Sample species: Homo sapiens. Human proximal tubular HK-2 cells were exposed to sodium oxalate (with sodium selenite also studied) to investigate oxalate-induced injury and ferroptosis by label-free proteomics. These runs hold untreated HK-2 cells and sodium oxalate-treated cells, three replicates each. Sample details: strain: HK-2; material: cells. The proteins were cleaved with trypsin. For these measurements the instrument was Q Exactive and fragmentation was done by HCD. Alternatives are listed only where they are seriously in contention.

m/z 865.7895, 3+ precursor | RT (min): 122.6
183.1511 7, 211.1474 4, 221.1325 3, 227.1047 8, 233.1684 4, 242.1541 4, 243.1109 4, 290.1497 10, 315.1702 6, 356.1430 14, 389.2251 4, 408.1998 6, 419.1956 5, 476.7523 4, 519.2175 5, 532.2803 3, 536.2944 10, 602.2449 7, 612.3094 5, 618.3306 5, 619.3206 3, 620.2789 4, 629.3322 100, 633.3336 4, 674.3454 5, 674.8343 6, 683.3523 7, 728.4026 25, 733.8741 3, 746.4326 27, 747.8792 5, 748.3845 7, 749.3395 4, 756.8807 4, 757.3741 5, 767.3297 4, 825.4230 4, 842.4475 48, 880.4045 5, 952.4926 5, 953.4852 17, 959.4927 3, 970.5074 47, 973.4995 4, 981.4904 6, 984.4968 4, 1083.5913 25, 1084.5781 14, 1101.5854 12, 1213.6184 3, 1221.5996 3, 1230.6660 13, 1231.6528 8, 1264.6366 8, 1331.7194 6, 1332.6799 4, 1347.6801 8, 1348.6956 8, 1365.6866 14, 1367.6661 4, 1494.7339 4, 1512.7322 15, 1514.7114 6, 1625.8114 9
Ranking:
- KPYFPIPEEYTFIQNVPLEDR | 0.99
Mods: none
Molecular formula: C123H179N27O35
Share of listed intensity explained: 77%
Source protein: Heterogeneous nuclear ribonucleoprotein U (HNRNPU, Q00839)
Location: 464-484
Organism: Homo sapiens
Peptide ends: one end was not made by the enzyme
Residues the ladder does not order: K1-Y3, P5-I6, P7-E9, D20-R21
Assigned peaks: internal PI-CO at 183.1511, internal PI at 211.1474, internal PE at 227.1047, internal IQ at 242.1541, internal QN at 243.1109, y2 at 290.1497, y5++ at 315.1702, b3 at 389.2251, internal PYF at 408.1998, y3 at 419.1956, y8-H2O++ at 476.7523, internal PEEY at 519.2175, y4 at 532.2803, b4 at 536.2944, y5-NH3 at 612.3094, y5 at 629.3322, b11-H2O++ at 674.3454, b11-NH3++ at 674.8343, b11++ at 683.3523, y6 at 728.4026, b6 at 746.4326, y12++ at 747.8792, y12++ iso1 at 748.3845, b12++ at 756.8807, internal PEEYTF at 767.3297, y7-NH3 at 825.4230, y7 at 842.4475, y8-H2O at 952.4926, y8-NH3 at 953.4852, y8 at 970.5074, y16-NH3++ at 973.4995, y9 at 1083.5913, b9 at 1101.5854, y10-NH3 at 1213.6184, y10 at 1230.6660, b10 at 1264.6366, y11 at 1331.7194, b11-H2O at 1347.6801, b11 at 1365.6866, b12-H2O at 1494.7339